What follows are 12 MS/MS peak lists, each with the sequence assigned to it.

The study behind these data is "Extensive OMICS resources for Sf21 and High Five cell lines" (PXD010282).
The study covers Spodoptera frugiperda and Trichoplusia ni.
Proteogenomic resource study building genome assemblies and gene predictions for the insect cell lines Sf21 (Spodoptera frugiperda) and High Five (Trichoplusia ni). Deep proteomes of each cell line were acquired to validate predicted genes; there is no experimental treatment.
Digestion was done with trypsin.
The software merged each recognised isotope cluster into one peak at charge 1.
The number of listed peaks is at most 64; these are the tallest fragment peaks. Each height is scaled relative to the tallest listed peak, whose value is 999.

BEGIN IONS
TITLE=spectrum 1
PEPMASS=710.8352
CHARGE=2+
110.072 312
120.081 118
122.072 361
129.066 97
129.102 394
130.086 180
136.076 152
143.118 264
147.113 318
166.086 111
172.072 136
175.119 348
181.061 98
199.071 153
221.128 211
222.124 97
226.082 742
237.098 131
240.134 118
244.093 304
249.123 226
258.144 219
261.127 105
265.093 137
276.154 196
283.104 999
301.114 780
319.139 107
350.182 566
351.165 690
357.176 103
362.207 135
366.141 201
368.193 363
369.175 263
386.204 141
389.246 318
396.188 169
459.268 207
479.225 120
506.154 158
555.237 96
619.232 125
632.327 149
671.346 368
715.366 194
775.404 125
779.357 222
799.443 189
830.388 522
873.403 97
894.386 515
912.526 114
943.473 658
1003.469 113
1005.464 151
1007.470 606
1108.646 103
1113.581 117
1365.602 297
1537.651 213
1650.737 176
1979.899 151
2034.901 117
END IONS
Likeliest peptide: ENGIIDM(ox)NELEK (prob. 99%)
Annotation:
b3-H2O	283.10
b3	301.11
b2-H2O	226.08
y8-CH4SO	943.47
y8	1007.47
y7-CH4SO	830.39
y7	894.39
y1-H2O	129.10
y1	147.11
b2	244.09
y6	779.36
y2-H2O	258.14
y2	276.15
y6-CH4SO	715.37
y1-NH3	130.09
b4-H2O	396.19
internal DM(ox)NE	506.15
y5	632.33
y10-CH4SO	1113.58
internal NEL	357.18

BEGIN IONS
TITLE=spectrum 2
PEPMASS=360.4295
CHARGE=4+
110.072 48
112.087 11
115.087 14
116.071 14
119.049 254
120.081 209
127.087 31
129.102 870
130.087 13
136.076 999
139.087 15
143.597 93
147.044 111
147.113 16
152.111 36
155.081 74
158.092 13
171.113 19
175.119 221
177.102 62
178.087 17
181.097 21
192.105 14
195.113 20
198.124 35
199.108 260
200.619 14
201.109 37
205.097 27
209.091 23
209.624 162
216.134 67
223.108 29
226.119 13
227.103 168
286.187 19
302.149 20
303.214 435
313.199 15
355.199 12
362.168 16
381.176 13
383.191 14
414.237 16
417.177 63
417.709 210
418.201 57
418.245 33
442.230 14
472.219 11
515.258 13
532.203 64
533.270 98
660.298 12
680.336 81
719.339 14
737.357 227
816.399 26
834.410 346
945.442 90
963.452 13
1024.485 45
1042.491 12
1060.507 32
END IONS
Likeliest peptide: YSKPEPGFDDKR (prob. 99%)
Annotation:
Imm-Y	136.08
y2	303.21
y7	834.41
internal PE-CO	199.11
y6	737.36
y1	175.12
y7 2+	417.71
Imm-F	120.08
internal PE	227.10
y3 2+	209.62
y4	533.27
y2-NH3 2+	143.60
y8-H2O	945.44
y5	680.34
internal PG	155.08
internal SK	216.13
internal PGFDD	532.20
internal PGFD	417.18
internal GF-CO	177.10
y3-NH3 2+	201.11
y2 2+	152.11
internal SK-H2O	198.12
y3	418.25
y9	1060.51
internal PG-CO	127.09
a2	223.11
internal GF	205.10
y7-H2O	816.40
internal PE-H2O	209.09
b3-H2O 2+	181.10
internal PGF	302.15
y2-NH3	286.19
b3-NH3	362.17
internal SKPE	442.23
y3-H2O 2+	200.62
internal PEPG	381.18
y8	963.45
y4-H2O	515.26
y1-NH3	158.09
y9-H2O	1042.49
internal KPE	355.20
internal PGFDDK	660.30
Imm-R-NH3	112.09

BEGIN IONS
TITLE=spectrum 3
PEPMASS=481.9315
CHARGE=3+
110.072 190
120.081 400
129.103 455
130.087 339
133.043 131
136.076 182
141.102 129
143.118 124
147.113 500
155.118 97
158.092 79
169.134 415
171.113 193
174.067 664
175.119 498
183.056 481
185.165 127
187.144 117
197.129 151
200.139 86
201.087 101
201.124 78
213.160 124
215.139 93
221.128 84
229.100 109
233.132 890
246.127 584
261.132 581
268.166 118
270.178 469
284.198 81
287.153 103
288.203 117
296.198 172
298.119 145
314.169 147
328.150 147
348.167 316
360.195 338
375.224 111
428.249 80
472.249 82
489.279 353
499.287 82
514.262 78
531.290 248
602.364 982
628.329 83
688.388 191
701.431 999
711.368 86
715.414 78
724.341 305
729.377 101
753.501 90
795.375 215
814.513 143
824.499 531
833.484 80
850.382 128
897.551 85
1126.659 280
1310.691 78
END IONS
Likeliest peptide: KAEVAETLANLER (prob. 90%)
Annotation:
y1	175.12
y4	531.29
b7	729.38
b7-H2O	711.37
b2	200.14
b6	628.33
b5	499.29
b4	428.25
y1-NH3	158.09
y4-NH3	514.26
y6	715.41

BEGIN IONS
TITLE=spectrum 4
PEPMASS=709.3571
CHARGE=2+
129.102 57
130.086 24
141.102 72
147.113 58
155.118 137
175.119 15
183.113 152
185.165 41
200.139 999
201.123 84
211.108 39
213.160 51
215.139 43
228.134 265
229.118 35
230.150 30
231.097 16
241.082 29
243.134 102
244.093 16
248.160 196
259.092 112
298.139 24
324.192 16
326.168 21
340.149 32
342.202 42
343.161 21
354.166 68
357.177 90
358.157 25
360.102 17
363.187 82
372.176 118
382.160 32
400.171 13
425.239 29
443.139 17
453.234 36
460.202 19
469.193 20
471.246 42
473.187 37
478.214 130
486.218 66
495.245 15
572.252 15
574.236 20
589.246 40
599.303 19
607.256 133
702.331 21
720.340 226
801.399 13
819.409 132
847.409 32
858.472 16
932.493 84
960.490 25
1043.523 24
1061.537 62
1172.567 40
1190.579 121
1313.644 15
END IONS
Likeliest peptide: NIEELVLEDDTK (prob. 99%)
Annotation:
a2	200.14
b2	228.13
y6	720.34
y2	248.16
y5	607.26
y7	819.41
y4	478.21
y10	1190.58
internal IEE	372.18
internal EE	259.09
internal IE	243.13
b3	357.18
y8	932.49
y3	363.19
internal IEE-H2O	354.17
b4	486.22
y9	1061.54
y1	147.11
y1-H2O	129.10
internal LV	213.16
internal IE-CO	215.14
internal ELV	342.20
internal EELV	471.25
internal LV-CO	185.17
y5-H2O	589.25
y10-H2O	1172.57
b2-NH3	211.11
internal LEDD	473.19
b3-NH3	340.15
y2-H2O	230.15
internal EE-H2O	241.08
y1-NH3	130.09
y9-H2O	1043.52
y6-H2O	702.33
b4-NH3	469.19
y4-H2O	460.20
b5	599.30
internal EDD	360.10
internal EE-CO	231.10
internal ELV-H2O	324.19
y7-H2O	801.40

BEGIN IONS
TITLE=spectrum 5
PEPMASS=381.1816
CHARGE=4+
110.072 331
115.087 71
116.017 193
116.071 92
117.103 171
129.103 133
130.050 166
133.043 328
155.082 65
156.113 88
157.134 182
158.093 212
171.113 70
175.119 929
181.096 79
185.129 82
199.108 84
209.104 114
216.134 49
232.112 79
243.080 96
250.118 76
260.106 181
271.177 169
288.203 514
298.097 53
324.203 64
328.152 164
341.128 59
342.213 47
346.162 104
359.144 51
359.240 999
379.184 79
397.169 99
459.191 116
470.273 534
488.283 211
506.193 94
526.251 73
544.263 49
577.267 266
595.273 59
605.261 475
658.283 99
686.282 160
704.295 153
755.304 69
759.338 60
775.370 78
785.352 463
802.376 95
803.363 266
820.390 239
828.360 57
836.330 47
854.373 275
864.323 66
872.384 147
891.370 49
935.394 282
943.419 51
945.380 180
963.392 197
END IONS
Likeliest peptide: VC(cam)HAHPTC(cam)AEALR (prob. 99%)
Annotation:
y3	359.24
y1	175.12
y4-H2O	470.27
y2	288.20
b5	605.26
b7-H2O	785.35
Imm-H	110.07
Imm-C(cam)	133.04
a8	935.39
b7	803.36
a5	577.27
y1-NH3	158.09
y4	488.28
b8	963.39
internal AL-CO	157.13
b2	260.11
b8-H2O	945.38
y2-NH3	271.18
internal HA	209.10
internal HAH	346.16
b3	397.17
internal C(cam)HAH	506.19
internal PT	199.11
internal AL	185.13
a2	232.11
internal PT-H2O	181.10
a7	775.37
internal PT-CO	171.11
internal C(cam)H	298.10
y3-NH3	342.21

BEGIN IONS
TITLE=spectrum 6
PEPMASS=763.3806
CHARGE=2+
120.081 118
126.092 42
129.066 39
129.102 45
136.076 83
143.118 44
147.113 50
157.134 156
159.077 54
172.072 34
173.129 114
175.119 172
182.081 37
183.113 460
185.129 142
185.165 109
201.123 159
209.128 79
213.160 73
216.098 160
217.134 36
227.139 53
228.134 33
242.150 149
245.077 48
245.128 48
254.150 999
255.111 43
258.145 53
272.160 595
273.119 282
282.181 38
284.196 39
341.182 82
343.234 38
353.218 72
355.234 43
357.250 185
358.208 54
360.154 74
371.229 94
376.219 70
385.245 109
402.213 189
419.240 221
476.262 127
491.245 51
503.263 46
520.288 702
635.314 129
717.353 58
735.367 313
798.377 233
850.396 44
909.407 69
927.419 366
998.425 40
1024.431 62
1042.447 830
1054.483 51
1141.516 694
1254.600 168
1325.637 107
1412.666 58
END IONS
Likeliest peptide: LSALVDEYDTPFR (prob. 99%)
Annotation:
b3-H2O	254.15
y8	1042.45
y4	520.29
y9	1141.52
b3	272.16
b2-H2O	183.11
y7	927.42
y6	798.38
y3	419.24
y3-NH3	402.21
a4	357.25
y1	175.12
y10	1254.60
b2	201.12
internal AL-CO	157.13
internal AL	185.13
y5	635.31
Imm-F	120.08
a2	173.13
internal LV-CO	185.17
b4	385.25
y11	1325.64
internal SALV	371.23
Imm-Y	136.08
internal LV	213.16
y7-H2O	909.41
y8-H2O	1024.43
y12	1412.67
internal SA	159.08
internal PF	245.13
internal DE	245.08
y4-NH3	503.26
internal ALV	284.20
internal PF-CO	217.13

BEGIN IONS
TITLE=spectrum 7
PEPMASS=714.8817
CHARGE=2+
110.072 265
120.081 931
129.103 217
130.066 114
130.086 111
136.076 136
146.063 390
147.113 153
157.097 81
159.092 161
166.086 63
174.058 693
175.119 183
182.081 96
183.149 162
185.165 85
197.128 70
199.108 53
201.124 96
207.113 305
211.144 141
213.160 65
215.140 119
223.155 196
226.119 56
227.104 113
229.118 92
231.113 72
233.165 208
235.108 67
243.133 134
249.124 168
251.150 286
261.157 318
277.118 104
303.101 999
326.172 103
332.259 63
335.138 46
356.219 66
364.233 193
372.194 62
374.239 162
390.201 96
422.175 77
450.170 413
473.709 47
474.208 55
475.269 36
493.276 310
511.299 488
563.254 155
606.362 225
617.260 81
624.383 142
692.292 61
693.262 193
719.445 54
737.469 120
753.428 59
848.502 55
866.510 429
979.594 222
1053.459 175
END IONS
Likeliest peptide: (ac)-MEFIELIHINK (prob. 99%)
Annotation:
b2	303.10
Imm-F	120.08
b1	174.06
y4	511.30
y7	866.51
b3	450.17
a1	146.06
y2	261.16
internal ELIH	493.28
internal IH	251.15
Imm-H	110.07
y8	979.59
y1-H2O	129.10
internal IH-CO	223.16
internal LIH	364.23
internal EF-CO	249.12
y3	374.24
b4	563.25
y1	147.11
y5	624.38
internal IE	243.13
y6	737.47
internal IE-CO	215.14
y1-NH3	130.09
internal EF	277.12
internal EFI	390.20
a3	422.18
internal IEL	356.22
internal EFI-H2O	372.19
b5	692.29
y7-H2O	848.50

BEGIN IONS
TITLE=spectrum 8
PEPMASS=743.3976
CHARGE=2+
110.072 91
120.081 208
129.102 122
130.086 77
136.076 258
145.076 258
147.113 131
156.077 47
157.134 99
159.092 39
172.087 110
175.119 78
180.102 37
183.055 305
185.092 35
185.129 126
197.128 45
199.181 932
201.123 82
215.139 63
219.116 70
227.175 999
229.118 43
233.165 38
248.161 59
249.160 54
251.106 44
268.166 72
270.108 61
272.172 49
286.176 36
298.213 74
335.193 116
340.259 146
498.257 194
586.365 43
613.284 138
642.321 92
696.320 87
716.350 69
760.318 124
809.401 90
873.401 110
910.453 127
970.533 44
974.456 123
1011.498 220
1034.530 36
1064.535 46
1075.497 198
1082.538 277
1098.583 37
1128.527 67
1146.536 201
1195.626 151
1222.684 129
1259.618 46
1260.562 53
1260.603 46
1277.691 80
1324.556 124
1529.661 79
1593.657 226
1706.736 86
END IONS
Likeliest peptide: LLIATTLM(ox)DYSTK (prob. 99%)
Annotation:
b2	227.18
a2	199.18
y10-CH4SO	1082.54
Imm-Y	136.08
y9-CH4SO	1011.50
y10	1146.54
y9	1075.50
y4	498.26
y11-CH4SO	1195.63
b3	340.26
y5	613.28
y1	147.11
y8-CH4SO	910.45
internal IA	185.13
y6	760.32
y8	974.46
y1-H2O	129.10
y3	335.19
y7	873.40
internal IA-CO	157.13
y7-CH4SO	809.40
y6-CH4SO	696.32
y1-NH3	130.09
internal LIA	298.21
internal IAT-H2O	268.17
y10-H2O	1128.53
internal TL	215.14
y2	248.16
y11	1259.62
internal TL-H2O	197.13
b9-H2O	970.53
internal IAT	286.18

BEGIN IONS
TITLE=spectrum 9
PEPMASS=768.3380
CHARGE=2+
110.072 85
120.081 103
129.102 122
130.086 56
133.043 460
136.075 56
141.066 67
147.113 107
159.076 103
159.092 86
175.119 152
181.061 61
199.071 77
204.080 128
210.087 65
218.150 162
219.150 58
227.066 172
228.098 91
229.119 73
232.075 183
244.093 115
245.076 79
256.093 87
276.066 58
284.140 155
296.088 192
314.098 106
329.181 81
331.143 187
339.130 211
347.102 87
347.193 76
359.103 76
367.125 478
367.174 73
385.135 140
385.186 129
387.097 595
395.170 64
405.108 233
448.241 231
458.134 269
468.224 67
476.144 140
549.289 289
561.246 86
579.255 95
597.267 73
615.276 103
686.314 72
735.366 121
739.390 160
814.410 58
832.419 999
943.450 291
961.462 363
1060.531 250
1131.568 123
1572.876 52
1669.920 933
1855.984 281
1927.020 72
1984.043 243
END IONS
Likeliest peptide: EDC(cam)AVEPWTTEAK (prob. 99%)
Annotation:
y7	832.42
b3-H2O	387.10
Imm-C(cam)	133.04
y8	961.46
y8-H2O	943.45
y5	549.29
b4-H2O	458.13
y9	1060.53
b3	405.11
y4	448.24
internal C(cam)AV	331.14
internal C(cam)A	232.08
b2-H2O	227.07
y2	218.15
internal PW	284.14
b4	476.14
internal PWT	385.19
internal C(cam)A-CO	204.08
y10	1131.57
y1-H2O	129.10
y6	735.37
y1	147.11
internal PWTTE	615.28
internal DC(cam)A	347.10
Imm-W	159.09
y3-H2O	329.18
b2	245.08
y3	347.19
internal PWT-H2O	367.17
internal VE	229.12
internal PWTTEA	686.31
y7-H2O	814.41
internal DC(cam)	276.07
y1-NH3	130.09

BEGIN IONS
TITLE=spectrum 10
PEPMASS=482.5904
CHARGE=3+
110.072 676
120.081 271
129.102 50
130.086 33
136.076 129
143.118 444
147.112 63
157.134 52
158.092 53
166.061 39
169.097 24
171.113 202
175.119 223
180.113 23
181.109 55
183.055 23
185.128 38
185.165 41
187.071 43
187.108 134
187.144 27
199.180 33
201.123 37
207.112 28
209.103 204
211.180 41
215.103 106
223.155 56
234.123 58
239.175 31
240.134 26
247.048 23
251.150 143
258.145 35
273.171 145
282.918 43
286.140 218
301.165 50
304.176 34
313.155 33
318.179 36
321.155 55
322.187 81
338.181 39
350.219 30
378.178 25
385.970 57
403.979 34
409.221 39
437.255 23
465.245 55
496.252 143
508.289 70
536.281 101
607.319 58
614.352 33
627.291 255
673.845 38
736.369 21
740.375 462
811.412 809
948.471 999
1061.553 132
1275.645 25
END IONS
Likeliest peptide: VADVLHALMSAYR (prob. 99%)
Annotation:
y8	948.47
y7	811.41
Imm-H	110.07
y6	740.38
a2	143.12
y5	627.29
y1	175.12
b3	286.14
internal HA	209.10
b2	171.11
internal LH	251.15
y4	496.25
internal DV-CO	187.11
y9	1061.55
Imm-Y	136.08
internal DV	215.10
internal LHA	322.19
internal LH-CO	223.16
internal DVLH	465.25
y2-NH3	321.16
internal HA-CO	181.11
y1-NH3	158.09
internal AL-CO	157.13
internal AD	187.07
y2	338.18
y3	409.22
y12 2+	673.85
internal AL	185.13
b6 2+	318.18
a3	258.15
internal VLH	350.22
y11	1275.65

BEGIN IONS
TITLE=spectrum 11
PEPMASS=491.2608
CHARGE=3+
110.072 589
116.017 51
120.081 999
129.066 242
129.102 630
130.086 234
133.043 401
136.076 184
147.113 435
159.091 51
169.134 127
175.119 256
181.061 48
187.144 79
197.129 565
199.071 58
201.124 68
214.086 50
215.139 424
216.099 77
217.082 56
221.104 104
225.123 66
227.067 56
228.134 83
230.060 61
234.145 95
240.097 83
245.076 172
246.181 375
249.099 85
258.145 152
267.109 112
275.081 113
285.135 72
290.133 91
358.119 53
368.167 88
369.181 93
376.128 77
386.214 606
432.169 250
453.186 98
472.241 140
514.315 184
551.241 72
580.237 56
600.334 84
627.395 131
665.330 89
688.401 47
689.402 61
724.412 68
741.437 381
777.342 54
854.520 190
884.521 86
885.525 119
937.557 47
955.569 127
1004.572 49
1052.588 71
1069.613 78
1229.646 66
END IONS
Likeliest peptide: EIC(cam)NTLNLKPNR (prob. 99%)
Annotation:
y3	386.21
a2	215.14
Imm-C(cam)	133.04
y6	741.44
y1	175.12
y7	854.52
y4	514.32
y5	627.40
y8	955.57
y9	1069.61
internal C(cam)NT	376.13
y9-NH3	1052.59
y6-NH3	724.41
b2-H2O	225.12
y10	1229.65
internal C(cam)NT-H2O	358.12
y8-H2O	937.56

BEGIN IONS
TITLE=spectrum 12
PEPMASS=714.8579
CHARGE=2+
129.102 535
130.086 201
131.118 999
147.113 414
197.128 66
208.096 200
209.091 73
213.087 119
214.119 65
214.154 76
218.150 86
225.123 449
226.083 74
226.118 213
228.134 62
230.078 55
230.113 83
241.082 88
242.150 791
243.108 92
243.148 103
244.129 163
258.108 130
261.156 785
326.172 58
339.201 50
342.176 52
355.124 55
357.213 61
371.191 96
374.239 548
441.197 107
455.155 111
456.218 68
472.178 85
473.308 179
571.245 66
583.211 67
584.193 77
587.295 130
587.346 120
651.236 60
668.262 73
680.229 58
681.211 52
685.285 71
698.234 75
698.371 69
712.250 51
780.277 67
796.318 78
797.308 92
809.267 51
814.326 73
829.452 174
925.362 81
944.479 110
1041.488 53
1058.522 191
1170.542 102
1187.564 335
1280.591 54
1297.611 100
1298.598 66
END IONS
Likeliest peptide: LQENDNQNVLNK (prob. 99%)
Annotation:
b2	242.15
y2	261.16
y3	374.24
y1-H2O	129.10
b2-NH3	225.12
y1	147.11
y10	1187.56
y1-NH3	130.09
y9	1058.52
y4	473.31
y7	829.45
y2-NH3	244.13
internal QE	258.11
y5	587.35
y8	944.48
y10-NH3	1170.54
y11-H2O	1297.61
b3	371.19
internal NQ	243.11
internal NDNQ	472.18
internal QE-CO	230.11
a2	214.15
internal NQNV	456.22
y11-NH3	1298.60
internal NV	214.12
internal LN	228.13
y3-NH3	357.21
internal ND	230.08
y9-NH3	1041.49
internal QNV	342.18